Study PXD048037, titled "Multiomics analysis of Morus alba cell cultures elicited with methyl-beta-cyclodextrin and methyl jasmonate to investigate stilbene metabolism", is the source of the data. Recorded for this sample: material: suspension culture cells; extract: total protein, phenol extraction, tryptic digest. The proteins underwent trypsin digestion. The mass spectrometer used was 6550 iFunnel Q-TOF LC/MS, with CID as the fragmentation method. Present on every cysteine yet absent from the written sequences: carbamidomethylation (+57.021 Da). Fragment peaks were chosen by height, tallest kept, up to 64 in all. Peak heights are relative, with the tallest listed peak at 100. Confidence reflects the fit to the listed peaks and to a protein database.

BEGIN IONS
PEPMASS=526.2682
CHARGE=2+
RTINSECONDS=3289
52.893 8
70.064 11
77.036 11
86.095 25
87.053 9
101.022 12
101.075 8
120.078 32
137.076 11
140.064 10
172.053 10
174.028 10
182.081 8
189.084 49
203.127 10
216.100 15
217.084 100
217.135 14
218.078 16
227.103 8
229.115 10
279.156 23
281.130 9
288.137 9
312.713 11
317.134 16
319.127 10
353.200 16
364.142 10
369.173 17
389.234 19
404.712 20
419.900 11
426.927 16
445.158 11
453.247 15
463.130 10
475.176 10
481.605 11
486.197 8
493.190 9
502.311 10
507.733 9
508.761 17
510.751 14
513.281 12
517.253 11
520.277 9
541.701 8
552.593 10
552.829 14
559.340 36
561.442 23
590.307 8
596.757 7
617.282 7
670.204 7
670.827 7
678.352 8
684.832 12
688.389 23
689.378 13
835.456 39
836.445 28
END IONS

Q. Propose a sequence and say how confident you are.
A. SEFEGLLEK
Chance of being right: 0.95

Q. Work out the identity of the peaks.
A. y3 at 389.23; y5 at 559.34; y6 at 688.39; y7 at 835.46; b2 at 217.08; b4 at 493.19; b4-H2O at 475.18; a2 at 189.08; immonium L/I at 86.10; immonium F at 120.08

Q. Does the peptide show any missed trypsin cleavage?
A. No site was missed.

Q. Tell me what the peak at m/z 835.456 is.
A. The peak at m/z 835.456 is y7: the last 7 residues (FEGLLEK), charge 1+.